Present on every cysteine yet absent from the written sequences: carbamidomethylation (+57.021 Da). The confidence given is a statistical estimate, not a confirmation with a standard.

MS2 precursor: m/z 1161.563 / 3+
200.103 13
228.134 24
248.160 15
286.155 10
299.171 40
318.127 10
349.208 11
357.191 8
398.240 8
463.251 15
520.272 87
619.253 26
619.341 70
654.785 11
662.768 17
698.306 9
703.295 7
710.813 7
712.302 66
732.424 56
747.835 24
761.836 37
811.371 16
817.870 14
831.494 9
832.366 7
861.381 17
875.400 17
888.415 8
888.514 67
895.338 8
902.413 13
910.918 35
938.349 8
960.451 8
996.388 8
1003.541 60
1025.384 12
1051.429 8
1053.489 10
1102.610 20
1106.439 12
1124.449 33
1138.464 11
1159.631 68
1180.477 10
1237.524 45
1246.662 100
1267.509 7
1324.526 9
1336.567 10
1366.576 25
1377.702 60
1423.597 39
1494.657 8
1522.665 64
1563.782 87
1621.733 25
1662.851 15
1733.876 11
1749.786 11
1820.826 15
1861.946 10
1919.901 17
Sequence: VSPDEDHDTQIEGVVQAVWMSGVDGVIVGNTTK (0.99)
Modifications: none; Chemical formula: C149H236N40O54S; Backbone bonds with an ion: 24 of 32; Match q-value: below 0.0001; Taxon: Chaetomium thermophilum; Measured neutral mass: 3481.667 Da
Peak annotations: {"int QA": 200.10, "int VQ": 228.13, "y2": 248.16, "int VW": 286.16, "int VQA": 299.17, "int WM": 318.13, "y3": 349.21, "int AVW": 357.19, "int VVQA": 398.24, "y4": 463.25, "y5": 520.27, "y6": 619.34, "b13-H2O(2+)": 703.30, "b13(2+)": 712.30, "y7": 732.42, "b14(2+)": 761.84, "b15(2+)": 811.37, "y8": 831.49, "b16(2+)": 875.40, "y9": 888.51, "b8": 895.34, "b17-NH3(2+)": 902.41, "b17(2+)": 910.92, "b18(2+)": 960.45, "b9": 996.39, "y10": 1003.54, "b19(2+)": 1053.49, "y11": 1102.61, "b10-H2O": 1106.44, "b10": 1124.45, "y12": 1159.63, "b11": 1237.52, "y13": 1246.66, "b12": 1366.58, "y14": 1377.70, "b13": 1423.60, "b14": 1522.67, "y15": 1563.78, "b15": 1621.73, "y16": 1662.85, "y17": 1733.88, "b16": 1749.79, "b17": 1820.83, "y18": 1861.95, "b18": 1919.90}

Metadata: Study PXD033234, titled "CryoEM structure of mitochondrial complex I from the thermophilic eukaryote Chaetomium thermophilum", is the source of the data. The analysed material came from Thermochaetoides thermophila. The sample: material: purified mitochondrial complex I. Protease for the digest: trypsin. Instrument and fragmentation method: Orbitrap Fusion Lumos, HCD.